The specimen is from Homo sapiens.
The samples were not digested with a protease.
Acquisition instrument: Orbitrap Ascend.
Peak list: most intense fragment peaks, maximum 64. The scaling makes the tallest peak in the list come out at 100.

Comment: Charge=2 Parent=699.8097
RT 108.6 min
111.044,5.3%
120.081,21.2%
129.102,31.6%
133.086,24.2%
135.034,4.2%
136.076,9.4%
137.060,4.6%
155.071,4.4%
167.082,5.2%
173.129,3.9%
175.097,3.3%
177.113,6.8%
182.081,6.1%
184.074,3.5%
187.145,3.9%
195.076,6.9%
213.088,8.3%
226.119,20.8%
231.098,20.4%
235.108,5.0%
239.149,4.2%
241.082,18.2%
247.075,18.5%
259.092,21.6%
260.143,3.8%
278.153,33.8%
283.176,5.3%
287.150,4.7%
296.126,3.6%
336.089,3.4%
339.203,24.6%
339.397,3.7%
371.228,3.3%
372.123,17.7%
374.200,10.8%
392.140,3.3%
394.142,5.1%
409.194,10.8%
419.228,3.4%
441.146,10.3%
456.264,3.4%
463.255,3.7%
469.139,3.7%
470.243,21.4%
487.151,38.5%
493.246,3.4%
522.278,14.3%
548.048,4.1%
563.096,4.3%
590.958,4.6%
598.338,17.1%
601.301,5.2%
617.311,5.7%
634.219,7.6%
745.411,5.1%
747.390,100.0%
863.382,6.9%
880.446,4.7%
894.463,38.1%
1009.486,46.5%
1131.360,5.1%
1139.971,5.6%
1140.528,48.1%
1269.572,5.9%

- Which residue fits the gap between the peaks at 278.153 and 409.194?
  The observed gap, 131.041, agrees with the residue mass of methionine (M), 131.040.

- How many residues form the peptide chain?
  11 amino acid residues.

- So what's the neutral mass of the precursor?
  Result 1397.605 Da; calc: (m/z − 1.00728) × 2.

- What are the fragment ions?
  120.081 (immonium F) | 226.119 (int(PQ)) | 231.098 (a2) | 241.082 (b2-H2O) | 247.075 (int(MD)) | 259.092 (b2) | 260.143 (y2-H2O) | 278.153 (y2) | 339.203 (int(PQL)) | 372.123 (b3-H2O) | 374.200 (y6++) | 394.142 (int(MDF)) | 409.194 (y3) | 470.243 (int(PQLM)) | 487.151 (b4-H2O) | 522.278 (y4) | 598.338 (int(PQLMK)) | 634.219 (b5-H2O) | 747.390 (y6) | 894.463 (y7) | 1009.486 (y8) | 1140.528 (y9) | 1269.572 (y10)

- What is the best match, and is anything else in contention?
  EEMDFPQLMKM
ID confidence: very high